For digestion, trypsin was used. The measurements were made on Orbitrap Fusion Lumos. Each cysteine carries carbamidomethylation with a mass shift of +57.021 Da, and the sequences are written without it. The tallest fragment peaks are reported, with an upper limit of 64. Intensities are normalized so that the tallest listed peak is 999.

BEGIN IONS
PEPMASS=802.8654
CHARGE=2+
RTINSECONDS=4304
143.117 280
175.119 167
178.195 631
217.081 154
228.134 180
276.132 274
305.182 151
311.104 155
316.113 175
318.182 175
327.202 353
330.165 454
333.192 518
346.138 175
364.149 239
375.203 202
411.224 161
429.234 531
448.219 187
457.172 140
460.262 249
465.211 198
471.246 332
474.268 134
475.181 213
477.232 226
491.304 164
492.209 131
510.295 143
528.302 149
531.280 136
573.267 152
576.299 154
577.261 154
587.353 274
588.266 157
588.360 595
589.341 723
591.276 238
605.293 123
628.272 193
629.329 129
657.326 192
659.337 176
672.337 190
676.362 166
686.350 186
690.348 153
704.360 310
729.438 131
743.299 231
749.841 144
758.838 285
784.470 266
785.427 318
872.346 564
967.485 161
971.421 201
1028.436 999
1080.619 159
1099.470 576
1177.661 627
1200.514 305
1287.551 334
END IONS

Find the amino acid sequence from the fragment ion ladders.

Precursor neutral mass is 1603.716 Da (m/z 802.8654, charge state 2+).

The y series is read from the C-terminus and starts from water plus a proton (19.018):
y? 305.182: +286.164 = a gap of unknown composition
y? 465.211: +160.029 = C(+57.02)
y? 628.272: +163.061 = Y
y? 743.299: +115.027 = D
y? 872.346: +129.047 = E
y? 971.421: +99.075 = V
y? 1028.436: +57.015 = G
y? 1099.470: +71.034 = A
y? 1200.514: +101.044 = T
y? 1287.551: +87.037 = S
What remains between the final y ion and the whole peptide (MH+)? 317.17 = a gap of unknown composition

The steps fix [317.17 Da]STAGVEDYC[286.164 Da], where a mass stands for residues that they leave open.

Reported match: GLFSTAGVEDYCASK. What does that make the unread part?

317.17: GLF, 317.174 by calculation
286.164: ASK, 286.164 by calculation
Its calculated mass is 1603.719 Da, and the precursor gives 1603.716.

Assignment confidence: 99%
Fragment annotation:
y3: 305.18
y4: 465.21
y5: 628.27
y6: 743.30
y7: 872.35
y8: 971.42
y9: 1028.44
y10: 1099.47
y11: 1200.51
y12: 1287.55
b3: 318.18
a2: 143.12
int(AGV): 228.13